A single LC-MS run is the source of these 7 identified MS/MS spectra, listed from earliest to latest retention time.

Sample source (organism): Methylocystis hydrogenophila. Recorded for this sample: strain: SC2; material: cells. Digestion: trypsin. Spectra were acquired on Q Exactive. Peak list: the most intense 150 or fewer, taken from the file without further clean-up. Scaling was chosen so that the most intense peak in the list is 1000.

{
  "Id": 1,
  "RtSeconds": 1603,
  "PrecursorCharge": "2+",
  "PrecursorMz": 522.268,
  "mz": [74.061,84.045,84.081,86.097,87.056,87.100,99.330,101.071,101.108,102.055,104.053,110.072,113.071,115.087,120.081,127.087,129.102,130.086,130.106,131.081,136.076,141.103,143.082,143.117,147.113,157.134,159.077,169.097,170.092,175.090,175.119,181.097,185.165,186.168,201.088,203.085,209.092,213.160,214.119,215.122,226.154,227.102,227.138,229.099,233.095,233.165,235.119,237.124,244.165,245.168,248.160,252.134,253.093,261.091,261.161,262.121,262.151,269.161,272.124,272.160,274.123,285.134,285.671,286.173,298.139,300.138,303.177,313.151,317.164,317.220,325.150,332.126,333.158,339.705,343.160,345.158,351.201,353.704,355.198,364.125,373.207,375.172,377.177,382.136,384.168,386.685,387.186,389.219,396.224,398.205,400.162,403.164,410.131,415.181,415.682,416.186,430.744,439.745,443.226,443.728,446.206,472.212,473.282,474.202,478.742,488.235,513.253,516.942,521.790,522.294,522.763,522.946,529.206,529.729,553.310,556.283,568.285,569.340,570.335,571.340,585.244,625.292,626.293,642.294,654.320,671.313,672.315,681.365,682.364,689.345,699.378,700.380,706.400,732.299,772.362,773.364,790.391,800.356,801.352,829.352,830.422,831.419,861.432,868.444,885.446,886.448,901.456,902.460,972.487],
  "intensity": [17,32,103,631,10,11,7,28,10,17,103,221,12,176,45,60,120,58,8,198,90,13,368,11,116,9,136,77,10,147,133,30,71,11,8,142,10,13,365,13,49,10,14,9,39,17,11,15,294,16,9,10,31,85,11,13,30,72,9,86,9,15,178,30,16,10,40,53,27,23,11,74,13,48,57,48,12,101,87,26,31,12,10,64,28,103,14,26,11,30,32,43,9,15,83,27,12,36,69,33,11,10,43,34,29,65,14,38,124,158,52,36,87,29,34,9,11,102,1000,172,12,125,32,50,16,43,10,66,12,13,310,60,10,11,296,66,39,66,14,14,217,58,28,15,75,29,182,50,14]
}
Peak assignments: 175.119 y1 +R, 303.177 y2 +Q, 473.282 y4 +AV, 570.335 y5 +P, 285.671 y5^2, 699.378 y6 +E, 830.422 y7 +M, 901.456 y8 +A, 972.487 y9 +A, 143.082 b2 +AA, 214.119 b3 +A, 345.158 b4 +M, 474.202 b5 +E, 642.294 b7 +PA, 553.310 y5-17, 681.365 y6-18, 115.087 a2, 317.164 a4, 446.206 a5, 274.123 int. AAM, 298.139 int. EPA, 332.126 int. AME, 396.224 int. PAVQ, 403.164 int. AAME, 84.045 immonium E-18, 101.071 immonium Q, 102.055 immonium E, 104.053 immonium M, 215.122 b3 13C, 286.173 y5^2 13C, 571.340 y5 13C, 682.364 y6-18 13C, 700.380 y6 13C, 831.419 y7 13C, 902.460 y8 13C
Peptide candidates:
  AAAMEPAVQR (99%)
PTMs: none
Share of listed intensity explained: 40%
Backbone bonds with an ion: 9 of 9

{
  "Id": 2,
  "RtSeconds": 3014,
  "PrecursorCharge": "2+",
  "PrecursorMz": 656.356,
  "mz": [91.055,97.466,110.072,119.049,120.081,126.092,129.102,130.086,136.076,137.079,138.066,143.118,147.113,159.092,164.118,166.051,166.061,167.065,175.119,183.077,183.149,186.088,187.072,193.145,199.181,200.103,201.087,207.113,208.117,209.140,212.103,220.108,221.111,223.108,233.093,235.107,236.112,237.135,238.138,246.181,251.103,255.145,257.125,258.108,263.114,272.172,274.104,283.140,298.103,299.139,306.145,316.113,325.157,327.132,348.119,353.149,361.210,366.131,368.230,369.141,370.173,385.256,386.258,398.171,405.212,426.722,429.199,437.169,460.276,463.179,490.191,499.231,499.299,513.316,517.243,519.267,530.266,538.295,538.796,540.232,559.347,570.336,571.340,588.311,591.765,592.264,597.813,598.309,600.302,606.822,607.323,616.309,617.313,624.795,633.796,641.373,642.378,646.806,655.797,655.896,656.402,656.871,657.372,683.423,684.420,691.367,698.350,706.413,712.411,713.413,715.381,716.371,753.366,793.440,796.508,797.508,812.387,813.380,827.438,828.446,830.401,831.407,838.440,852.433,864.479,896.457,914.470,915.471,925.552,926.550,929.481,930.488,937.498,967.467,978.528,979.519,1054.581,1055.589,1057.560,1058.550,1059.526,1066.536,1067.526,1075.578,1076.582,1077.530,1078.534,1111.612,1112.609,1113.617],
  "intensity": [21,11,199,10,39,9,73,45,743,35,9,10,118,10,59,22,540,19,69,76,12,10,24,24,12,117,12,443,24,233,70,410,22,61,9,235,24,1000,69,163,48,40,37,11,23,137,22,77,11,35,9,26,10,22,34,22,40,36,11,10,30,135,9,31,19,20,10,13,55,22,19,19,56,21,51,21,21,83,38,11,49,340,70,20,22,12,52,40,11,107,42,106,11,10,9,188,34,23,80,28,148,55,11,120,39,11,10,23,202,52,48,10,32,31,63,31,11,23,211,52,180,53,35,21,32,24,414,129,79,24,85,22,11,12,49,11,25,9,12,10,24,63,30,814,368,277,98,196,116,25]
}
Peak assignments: 147.113 y1 +K, 246.181 y2 +V, 361.210 y3 +D, 460.276 y4 +V, 559.347 y5 +V, 706.413 y6 +F, 793.440 y7 +S, 864.479 y8 +A, 978.528 y9 +N, 1075.578 y10 +P, 538.295 y10^2, 606.822 y11^2 +H, 237.135 b2 +VH, 519.267 b5 +PNA, 753.366 b7 +SF, 852.433 b8 +V, 426.722 b8^2, 1066.536 b10 +VD, 129.102 y1-18, 130.086 y1-17, 1057.560 y10-18, 1058.550 y10-17, 597.813 y11-18^2, 209.140 a2, 283.140 int. PNA, 306.145 int. ASF, 370.173 int. PNAS, 405.212 int. ASFV, 517.243 int. PNASF, 616.309 int. PNASFV, 110.072 immonium H, 120.081 immonium F, 238.138 b2 13C, 538.796 y10^2 13C, 598.309 y11-18^2 13C, 607.323 y11^2 13C, 617.313 int. PNASFV 13C, 1076.582 y10 13C
Peptide candidates:
  VHPNASFVVDVK (99%)
PTMs: none
Share of listed intensity explained: 35%
Backbone bonds with an ion: 11 of 11

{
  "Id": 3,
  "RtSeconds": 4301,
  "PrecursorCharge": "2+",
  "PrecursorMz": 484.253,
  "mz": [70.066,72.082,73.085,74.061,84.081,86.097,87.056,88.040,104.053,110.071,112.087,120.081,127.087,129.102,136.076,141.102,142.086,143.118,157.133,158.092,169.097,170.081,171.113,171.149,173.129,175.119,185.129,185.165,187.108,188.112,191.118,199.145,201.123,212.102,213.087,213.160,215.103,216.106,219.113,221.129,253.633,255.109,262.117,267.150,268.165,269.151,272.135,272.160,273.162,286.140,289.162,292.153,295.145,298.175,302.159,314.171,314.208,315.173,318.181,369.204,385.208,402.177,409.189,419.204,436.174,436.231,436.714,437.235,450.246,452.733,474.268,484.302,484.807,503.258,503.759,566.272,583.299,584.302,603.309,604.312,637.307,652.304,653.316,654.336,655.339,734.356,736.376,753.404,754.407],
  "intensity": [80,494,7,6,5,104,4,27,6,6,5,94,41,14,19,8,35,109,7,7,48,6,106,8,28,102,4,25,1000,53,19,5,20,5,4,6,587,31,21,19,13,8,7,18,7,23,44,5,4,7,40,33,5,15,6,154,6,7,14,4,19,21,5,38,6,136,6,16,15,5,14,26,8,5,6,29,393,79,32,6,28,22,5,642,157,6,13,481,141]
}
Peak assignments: 175.119 y1 +R, 289.162 y2 +N, 436.231 y3 +F, 583.299 y4 +F, 292.153 y4^2, 654.336 y5 +A, 753.404 y6 +V, 215.103 b2 +DV, 314.171 b3 +V, 385.208 b4 +A, 158.092 y1-17, 272.135 y2-17, 419.204 y3-17, 566.272 y4-17, 637.307 y5-17, 736.376 y6-17, 88.040 a1, 187.108 a2, 143.118 int. VA-28, 171.113 int. VA, 171.149 int. VV-28, 191.118 int. AF-28, 199.145 int. VV, 219.113 int. AF, 262.117 int. FN, 267.150 int. FF-28, 295.145 int. FF, 318.181 int. VAF, 409.189 int. FFN, 72.082 immonium V, 87.056 immonium N, 112.087 immonium R-17, 120.081 immonium F, 73.085 immonium V 13C, 188.112 a2 13C, 216.106 b2 13C, 315.173 b3 13C, 437.235 y3 13C, 584.302 y4 13C, 655.339 y5 13C, 754.407 y6 13C
Peptide candidates:
  DVVAFFNR (99%)
PTMs: none
Share of listed intensity explained: 87%
Backbone bonds with an ion: 6 of 7

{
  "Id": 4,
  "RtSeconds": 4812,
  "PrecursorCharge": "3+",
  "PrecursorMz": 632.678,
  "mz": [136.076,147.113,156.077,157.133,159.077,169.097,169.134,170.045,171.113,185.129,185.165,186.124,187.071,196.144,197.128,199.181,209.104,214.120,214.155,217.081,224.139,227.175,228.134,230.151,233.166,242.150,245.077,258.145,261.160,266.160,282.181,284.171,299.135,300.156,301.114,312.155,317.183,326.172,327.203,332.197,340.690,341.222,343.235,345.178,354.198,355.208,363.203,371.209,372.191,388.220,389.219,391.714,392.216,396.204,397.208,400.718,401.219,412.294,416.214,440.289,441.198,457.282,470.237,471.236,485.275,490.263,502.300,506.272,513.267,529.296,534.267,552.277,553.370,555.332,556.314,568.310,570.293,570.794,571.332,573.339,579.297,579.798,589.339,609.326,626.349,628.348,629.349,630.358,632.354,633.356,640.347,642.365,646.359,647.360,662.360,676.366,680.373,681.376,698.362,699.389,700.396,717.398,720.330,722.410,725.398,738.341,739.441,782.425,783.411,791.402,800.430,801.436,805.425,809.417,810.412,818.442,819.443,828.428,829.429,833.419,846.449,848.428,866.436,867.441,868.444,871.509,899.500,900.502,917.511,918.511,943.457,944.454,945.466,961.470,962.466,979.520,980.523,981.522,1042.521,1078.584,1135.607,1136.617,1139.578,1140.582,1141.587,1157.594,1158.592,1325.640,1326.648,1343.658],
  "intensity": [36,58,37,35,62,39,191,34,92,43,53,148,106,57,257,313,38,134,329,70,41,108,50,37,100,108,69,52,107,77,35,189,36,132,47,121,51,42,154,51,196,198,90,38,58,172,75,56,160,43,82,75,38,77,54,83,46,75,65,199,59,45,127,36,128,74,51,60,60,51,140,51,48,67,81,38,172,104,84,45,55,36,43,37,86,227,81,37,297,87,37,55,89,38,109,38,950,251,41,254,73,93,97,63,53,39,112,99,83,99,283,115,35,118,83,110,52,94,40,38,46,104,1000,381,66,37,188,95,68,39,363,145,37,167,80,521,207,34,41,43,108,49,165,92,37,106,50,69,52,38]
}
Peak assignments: 147.113 y1 +K, 284.171 y2 +H, 355.208 y3 +A, 470.237 y4 +D, 680.373 y6 +PL, 340.690 y6^2, 809.417 y7 +E, 866.436 y8 +G, 979.520 y9 +I, 490.263 y9^2, 1078.584 y10 +V, 1135.607 y11 +G, 568.310 y11^2, 242.150 b2 +QI, 389.219 b3 +F, 502.300 b4 +L, 573.339 b5 +A, 818.442 b8 +STG, 917.511 b9 +V, 266.160 y2-18, 791.402 y7-18, 396.204 y7-18^2, 848.428 y8-18, 224.139 b2-18, 371.209 b3-18, 372.191 b3-17, 485.275 b4-17, 555.332 b5-18, 556.314 b5-17, 642.365 b6-18, 800.430 b8-18, 899.500 b9-18, 214.155 a2, 157.133 int. LA-28, 159.077 int. AS, 171.113 int. IG, 185.129 int. LA, 187.071 int. GE, 209.104 int. AH, 233.166 int. IF-28, 258.145 int. TGV, 261.160 int. IF, 300.156 int. IGE, 326.172 int. PLD, 327.203 int. GVIG, 332.197 int. FLA, 345.178 int. STGV, 397.208 int. IGEP, 534.267 int. PLDAH, 471.236 y4 13C, 681.376 y6 13C, 801.436 b8-18 13C, 819.443 b8 13C, 867.441 y8 13C, 868.444 y8 13C2, 900.502 b9-18 13C, 918.511 b9 13C, 980.523 y9 13C, 981.522 y9 13C2, 1136.617 y11 13C
Peptide candidates:
  QIFLASTGVIGEPLDAHK (99%)
PTMs: none
Share of listed intensity explained: 52%
Backbone bonds with an ion: 14 of 17
Protein match: Arginine biosynthesis bifunctional protein ArgJ (argJ, A0ABX6EEW3)
Position in protein: 117-134

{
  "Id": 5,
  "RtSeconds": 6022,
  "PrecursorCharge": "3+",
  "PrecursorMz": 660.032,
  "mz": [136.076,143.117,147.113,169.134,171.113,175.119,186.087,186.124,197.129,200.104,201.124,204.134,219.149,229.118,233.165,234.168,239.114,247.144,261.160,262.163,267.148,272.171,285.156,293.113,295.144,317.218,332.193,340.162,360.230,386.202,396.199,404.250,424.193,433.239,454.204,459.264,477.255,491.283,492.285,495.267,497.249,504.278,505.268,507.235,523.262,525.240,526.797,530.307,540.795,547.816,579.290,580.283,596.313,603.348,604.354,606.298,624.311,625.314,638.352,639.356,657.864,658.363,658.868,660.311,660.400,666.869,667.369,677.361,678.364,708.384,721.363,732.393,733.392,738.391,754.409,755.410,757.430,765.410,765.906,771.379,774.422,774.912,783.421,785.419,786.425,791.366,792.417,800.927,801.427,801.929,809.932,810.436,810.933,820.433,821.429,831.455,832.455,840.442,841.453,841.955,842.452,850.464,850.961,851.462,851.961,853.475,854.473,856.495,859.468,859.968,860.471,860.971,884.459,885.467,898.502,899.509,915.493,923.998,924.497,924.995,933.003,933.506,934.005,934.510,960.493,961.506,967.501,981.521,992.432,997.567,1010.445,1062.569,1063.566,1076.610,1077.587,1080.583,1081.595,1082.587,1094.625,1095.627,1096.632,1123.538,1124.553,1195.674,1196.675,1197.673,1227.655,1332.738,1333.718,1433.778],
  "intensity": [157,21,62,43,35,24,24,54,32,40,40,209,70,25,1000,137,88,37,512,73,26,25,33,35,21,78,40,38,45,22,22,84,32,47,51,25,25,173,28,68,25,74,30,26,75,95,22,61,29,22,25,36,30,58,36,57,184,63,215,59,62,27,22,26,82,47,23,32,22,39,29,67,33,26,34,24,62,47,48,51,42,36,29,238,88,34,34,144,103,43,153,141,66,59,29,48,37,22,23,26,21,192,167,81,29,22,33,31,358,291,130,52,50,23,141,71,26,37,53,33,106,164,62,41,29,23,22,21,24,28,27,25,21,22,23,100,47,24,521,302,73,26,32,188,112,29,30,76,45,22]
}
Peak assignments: 147.113 y1 +K, 204.134 y2 +G, 317.218 y3 +L, 404.250 y4 +S, 491.283 y5 +S, 638.352 y6 +F, 785.419 y7 +F, 898.502 y8 +L, 997.567 y9 +V, 1094.625 y10 +P, 547.816 y10^2, 1195.674 y11 +T, 1332.738 y12 +H, 666.869 y12^2, 1433.778 y13 +T, 774.422 y14^2 +N, 809.932 y15^2 +A, 859.468 y16^2 +V, 933.003 y17^2 +F, 261.160 b2 +LF, 360.230 b3 +V, 783.421 b7, 884.459 b8 +T, 981.521 b9 +P, 1080.583 b10 +V, 540.795 b10^2, 186.124 y2-18, 1076.610 y10-18, 657.864 y12-18^2, 708.384 y13-18^2, 800.927 y15-18^2, 850.464 y16-18^2, 923.998 y17-18^2, 924.497 y17-17^2, 765.410 b7-18, 1062.569 b10-18, 233.165 a2, 143.117 int. VA-28, 169.134 int. PV-28, 171.113 int. VA, 186.087 int. AN, 197.129 int. PV, 201.124 int. SL, 219.149 int. FV-28, 239.114 int. TH, 247.144 int. FV, 267.148 int. FF-28, 285.156 int. VAN, 295.144 int. FF, 340.162 int. THT, 386.202 int. VANT, 424.193 int. ANTH, 454.204 int. NTHT, 604.354 int. PVLFF, 234.168 a2 13C, 262.163 b2 13C, 492.285 y5 13C, 639.356 y6 13C, 658.363 y12-18^2 13C, 658.868 y12-18^2 13C2, 667.369 y12^2 13C, 786.425 y7 13C, 801.427 y15-18^2 13C, 801.929 y15-18^2 13C2, 810.436 y15^2 13C, 810.933 y15^2 13C2, 850.961 y16-18^2 13C, 851.462 y16-18^2 13C2, 851.961 y16-18^2 13C3, 859.968 y16^2 13C, 860.471 y16^2 13C2, 860.971 y16^2 13C3, 885.467 b8 13C, 899.509 y8 13C, 924.995 y17-17^2 13C, 933.506 y17^2 13C, 934.005 y17^2 13C2, 934.510 y17^2 13C3, 1063.566 b10-18 13C, 1081.595 b10 13C, 1095.627 y10 13C, 1096.632 y10 13C2, 1196.675 y11 13C, 1197.673 y11 13C2
Peptide candidates:
  LFVANTHTPVLFFSSLGK (99%)
PTMs: none
Share of listed intensity explained: 76%
Backbone bonds with an ion: 17 of 17
Protein match: DNA gyrase subunit A (gyrA, A0ABX6ED46)
Position in protein: 582-599

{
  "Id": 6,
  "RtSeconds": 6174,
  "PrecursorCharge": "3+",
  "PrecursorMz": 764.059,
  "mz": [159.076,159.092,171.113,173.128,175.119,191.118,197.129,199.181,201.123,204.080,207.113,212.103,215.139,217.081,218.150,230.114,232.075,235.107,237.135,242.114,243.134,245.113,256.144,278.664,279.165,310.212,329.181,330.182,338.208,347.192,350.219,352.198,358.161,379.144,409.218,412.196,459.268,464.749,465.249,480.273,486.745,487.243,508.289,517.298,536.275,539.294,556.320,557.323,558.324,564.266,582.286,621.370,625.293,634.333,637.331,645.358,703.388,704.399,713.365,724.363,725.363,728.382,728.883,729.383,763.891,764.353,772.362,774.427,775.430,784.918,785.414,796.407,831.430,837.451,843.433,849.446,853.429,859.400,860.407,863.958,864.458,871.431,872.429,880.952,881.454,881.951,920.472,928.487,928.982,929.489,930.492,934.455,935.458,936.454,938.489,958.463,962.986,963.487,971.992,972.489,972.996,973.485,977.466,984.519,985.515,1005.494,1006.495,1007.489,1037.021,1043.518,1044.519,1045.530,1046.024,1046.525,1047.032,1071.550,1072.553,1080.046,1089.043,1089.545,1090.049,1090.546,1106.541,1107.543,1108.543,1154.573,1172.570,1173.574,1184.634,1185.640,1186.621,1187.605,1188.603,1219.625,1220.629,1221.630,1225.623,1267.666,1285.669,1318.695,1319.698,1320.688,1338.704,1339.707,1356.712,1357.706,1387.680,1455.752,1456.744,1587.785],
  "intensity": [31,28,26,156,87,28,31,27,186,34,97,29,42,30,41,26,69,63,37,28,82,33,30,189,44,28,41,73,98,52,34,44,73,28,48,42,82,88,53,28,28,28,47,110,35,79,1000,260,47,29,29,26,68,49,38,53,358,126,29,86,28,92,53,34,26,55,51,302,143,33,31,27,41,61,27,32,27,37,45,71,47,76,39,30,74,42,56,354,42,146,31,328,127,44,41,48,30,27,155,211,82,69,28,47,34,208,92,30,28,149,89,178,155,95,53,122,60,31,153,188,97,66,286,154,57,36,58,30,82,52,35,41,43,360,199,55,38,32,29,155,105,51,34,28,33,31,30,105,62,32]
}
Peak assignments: 175.119 y1 +R, 459.268 y4 +GNI, 556.320 y5 +P, 278.664 y5^2, 703.388 y6 +F, 352.198 y6^2, 774.427 y7 +A, 934.455 y8 +C(cam), 1005.494 y9 +A, 1106.541 y10 +T, 1219.625 y11 +L, 1318.695 y12 +V, 1455.752 y13 +H, 728.382 y13^2, 784.918 y14^2 +L, 863.958 y16^2 +SA, 971.992 y18^2 +SE, 1045.530 y19^2 +F, 1089.043 y20^2 +S, 201.123 b2 +LS, 564.266 b5 +FSE, 486.745 b9^2, 1071.550 b10 +V, 536.275 b10^2, 1184.634 b11 +L, 1285.669 b12 +T, 1356.712 b13 +A, 1587.785 b15 +C(cam)A, 539.294 y5-17, 962.986 y18-18^2, 1080.046 y20-18^2, 330.182 b3-18, 1267.666 b12-18, 634.333 b12-18^2, 1338.704 b13-18, 173.128 a2, 159.076 int. SA, 197.129 int. LT-18, 204.080 int. AC(cam)-28, 207.113 int. SF-28, 215.139 int. LT, 217.081 int. SE, 232.075 int. AC(cam), 235.107 int. SF, 237.135 int. HV, 350.219 int. LHV, 379.144 int. C(cam)AF, 409.218 int. SALH, 279.165 y5^2 13C, 487.243 b9^2 13C, 557.323 y5 13C, 558.324 y5 13C2, 728.883 y13^2 13C, 729.383 y13^2 13C2, 775.430 y7 13C, 785.414 y14^2 13C, 864.458 y16^2 13C, 935.458 y8 13C, 936.454 y8 13C2, 963.487 y18-18^2 13C, 972.489 y18^2 13C, 972.996 y18^2 13C2, 1006.495 y9 13C, 1046.024 y19^2 13C, 1046.525 y19^2 13C2, 1047.032 y19^2 13C3, 1072.553 b10 13C, 1089.545 y20^2 13C, 1090.049 y20^2 13C2, 1090.546 y20^2 13C3, 1107.543 y10 13C, 1108.543 y10 13C2, 1185.640 b11 13C, 1220.629 y11 13C, 1221.630 y11 13C2, 1319.698 y12 13C, 1339.707 b13-18 13C, 1357.706 b13 13C, 1456.744 y13 13C
Peptide candidates:
  LSFSESALHVLTAC(cam)AFPGNIR (99%)
PTMs: carbamidomethylation on C14
Share of listed intensity explained: 69%
Backbone bonds with an ion: 16 of 20
Protein match: Nif-specific regulatory protein (nifA, A0ABX6EJ09)
Position in protein: 418-438

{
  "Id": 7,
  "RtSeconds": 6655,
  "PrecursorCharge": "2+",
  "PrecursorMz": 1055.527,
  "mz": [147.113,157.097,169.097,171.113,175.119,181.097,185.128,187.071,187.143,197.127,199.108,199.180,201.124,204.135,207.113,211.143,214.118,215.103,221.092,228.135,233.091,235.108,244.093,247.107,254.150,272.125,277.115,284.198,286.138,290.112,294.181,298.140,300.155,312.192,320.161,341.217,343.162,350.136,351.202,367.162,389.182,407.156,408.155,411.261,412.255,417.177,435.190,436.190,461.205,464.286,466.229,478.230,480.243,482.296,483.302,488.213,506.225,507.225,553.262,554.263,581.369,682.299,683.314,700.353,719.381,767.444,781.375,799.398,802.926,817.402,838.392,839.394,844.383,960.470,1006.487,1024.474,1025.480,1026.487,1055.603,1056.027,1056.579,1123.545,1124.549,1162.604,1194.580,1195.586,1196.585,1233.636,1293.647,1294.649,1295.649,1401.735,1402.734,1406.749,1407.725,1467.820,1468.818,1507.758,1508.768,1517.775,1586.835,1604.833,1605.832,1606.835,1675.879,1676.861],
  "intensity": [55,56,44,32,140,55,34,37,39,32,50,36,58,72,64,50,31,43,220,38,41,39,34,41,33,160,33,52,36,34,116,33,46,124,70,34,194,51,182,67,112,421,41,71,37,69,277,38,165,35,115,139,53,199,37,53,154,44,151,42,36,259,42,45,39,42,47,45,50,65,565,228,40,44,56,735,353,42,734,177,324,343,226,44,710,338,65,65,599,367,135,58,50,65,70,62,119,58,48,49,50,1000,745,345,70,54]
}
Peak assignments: 147.113 y1 +K, 204.135 y2 +G, 351.202 y3 +F, 466.229 y4 +D, 553.262 y5 +S, 682.299 y6 +E, 781.375 y7 +V, 838.392 y8 +G, 1024.474 y9 +W, 1123.545 y10 +V, 1194.580 y11 +A, 1293.647 y12 +V, 1406.749 y13 +I, 1604.833 y15 +PT, 802.926 y15^2, 1675.879 y16 +A, 221.092 b2 +YG, 320.161 b3 +V, 435.190 b4 +D, 506.225 b5 +A, 817.402 b8 +PTI, 1586.835 y15-18, 417.177 b4-18, 488.213 b5-18, 799.398 b8-18, 478.230 a5, 157.097 int. GV, 169.097 int. AP, 171.113 int. VA, 181.097 int. PT-18, 187.071 int. DA, 199.108 int. PT, 215.103 int. VD, 272.125 int. GVD, 284.198 int. IVA, 286.138 int. VDA, 294.181 int. PTI-18, 312.192 int. PTI, 343.162 int. GVDA, 350.136 int. SDF, 407.156 int. SDFG, 411.261 int. PTIV, 482.296 int. PTIVA, 581.369 int. PTIVAV, 436.190 b4 13C, 483.302 int. PTIVA 13C, 507.225 b5 13C, 554.263 y5 13C, 839.394 y8 13C, 1025.480 y9 13C, 1026.487 y9 13C2, 1124.549 y10 13C, 1195.586 y11 13C, 1196.585 y11 13C2, 1294.649 y12 13C, 1295.649 y12 13C2, 1605.832 y15 13C, 1606.835 y15 13C2
Peptide candidates:
  YGVDAPTIVAVWGVESDFGK (99%)
PTMs: none
Share of listed intensity explained: 75%
Backbone bonds with an ion: 17 of 19